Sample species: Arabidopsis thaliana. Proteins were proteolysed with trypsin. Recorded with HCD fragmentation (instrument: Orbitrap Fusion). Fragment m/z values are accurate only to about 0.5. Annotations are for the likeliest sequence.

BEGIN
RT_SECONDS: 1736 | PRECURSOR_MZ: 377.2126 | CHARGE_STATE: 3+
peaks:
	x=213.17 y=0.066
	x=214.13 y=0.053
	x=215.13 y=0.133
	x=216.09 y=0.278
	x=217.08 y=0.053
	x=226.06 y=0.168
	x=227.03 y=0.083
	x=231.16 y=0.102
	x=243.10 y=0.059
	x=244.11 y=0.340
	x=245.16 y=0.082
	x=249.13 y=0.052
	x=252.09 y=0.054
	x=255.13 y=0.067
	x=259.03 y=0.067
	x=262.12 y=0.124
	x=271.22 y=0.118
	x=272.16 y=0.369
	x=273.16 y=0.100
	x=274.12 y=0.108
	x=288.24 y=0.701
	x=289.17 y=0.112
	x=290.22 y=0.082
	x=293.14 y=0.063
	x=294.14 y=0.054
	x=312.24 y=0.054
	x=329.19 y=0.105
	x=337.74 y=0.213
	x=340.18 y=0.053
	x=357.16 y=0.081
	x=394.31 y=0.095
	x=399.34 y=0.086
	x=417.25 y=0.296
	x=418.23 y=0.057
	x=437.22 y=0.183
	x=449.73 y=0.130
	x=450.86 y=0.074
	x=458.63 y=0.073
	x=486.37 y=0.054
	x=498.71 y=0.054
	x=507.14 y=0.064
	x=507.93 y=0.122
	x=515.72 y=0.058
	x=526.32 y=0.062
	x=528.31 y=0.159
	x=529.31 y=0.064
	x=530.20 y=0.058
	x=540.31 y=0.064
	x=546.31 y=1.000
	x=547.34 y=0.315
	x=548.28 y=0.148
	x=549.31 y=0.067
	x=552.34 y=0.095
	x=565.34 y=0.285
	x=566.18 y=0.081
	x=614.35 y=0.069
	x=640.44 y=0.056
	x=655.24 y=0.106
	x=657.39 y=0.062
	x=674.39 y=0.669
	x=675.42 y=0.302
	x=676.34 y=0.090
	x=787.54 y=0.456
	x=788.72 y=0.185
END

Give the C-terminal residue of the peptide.
R, that is, arginine.

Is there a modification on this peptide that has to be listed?
The answer is no.

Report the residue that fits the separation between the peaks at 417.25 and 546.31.
Subtraction gives 129.06, which matches the residue mass of glutamate (E) (129.04).

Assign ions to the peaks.
271.22 is y2-NH3; 274.12 is y4++; 288.24 is y2; 337.74 is y5++; 357.16 is b6++; 394.31 is y6++; 417.25 is y3; 418.23 is y3 iso1; 515.72 is y8++; 528.31 is y4-H2O; 546.31 is y4; 547.34 is y4 iso1; 657.39 is y5-NH3; 674.39 is y5; 675.42 is y5 iso1; 787.54 is y6; 788.72 is y6 iso1

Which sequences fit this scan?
{"VNELKEEIR": "98%"}